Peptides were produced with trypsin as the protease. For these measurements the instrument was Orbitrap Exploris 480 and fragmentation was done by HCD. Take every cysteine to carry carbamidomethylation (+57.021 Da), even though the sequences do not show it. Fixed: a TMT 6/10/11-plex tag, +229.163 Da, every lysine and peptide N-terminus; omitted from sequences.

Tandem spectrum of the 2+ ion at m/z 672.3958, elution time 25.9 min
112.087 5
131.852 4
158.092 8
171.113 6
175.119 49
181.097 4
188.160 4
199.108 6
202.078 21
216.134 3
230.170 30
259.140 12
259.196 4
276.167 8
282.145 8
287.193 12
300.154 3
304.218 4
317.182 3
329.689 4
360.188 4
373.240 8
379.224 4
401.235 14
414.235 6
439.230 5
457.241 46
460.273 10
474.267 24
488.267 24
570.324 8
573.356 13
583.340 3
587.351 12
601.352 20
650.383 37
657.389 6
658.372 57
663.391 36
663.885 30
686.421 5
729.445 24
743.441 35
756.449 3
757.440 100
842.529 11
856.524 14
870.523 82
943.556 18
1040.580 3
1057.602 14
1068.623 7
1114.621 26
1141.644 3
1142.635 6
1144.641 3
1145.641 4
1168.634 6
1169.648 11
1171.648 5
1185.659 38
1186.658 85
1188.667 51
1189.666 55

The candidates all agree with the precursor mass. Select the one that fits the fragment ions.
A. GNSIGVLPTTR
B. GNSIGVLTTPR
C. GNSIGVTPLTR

Answer: A
The b and y ions that match come to 17 for A, 15 for B and 15 for C.

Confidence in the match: 0.99
Explained peaks:
112.087	imm R-NH3
158.092	y1-NH3
171.113	int IG
175.119	y1
181.097	int PT-H2O
199.108	int PT
230.170	tag ion
259.140	y2-NH3
259.196	a1
276.167	y2
282.145	int PTT-H2O
287.193	b1
300.154	int PTT
360.188	y3-NH3
373.240	a2
401.235	b2
457.241	y4-NH3
460.273	a3
474.267	y4
488.267	b3
570.324	y5-NH3
573.356	a4
583.340	b4-H2O
587.351	y5
601.352	b4
658.372	b5
663.391	prec-H2O++
663.885	prec-NH3++
686.421	y6
729.445	a6
743.441	y7
757.440	b6
842.529	a7
856.524	y8
870.523	b7
943.556	y9
1040.580	y10-NH3
1057.602	y10
1068.623	b9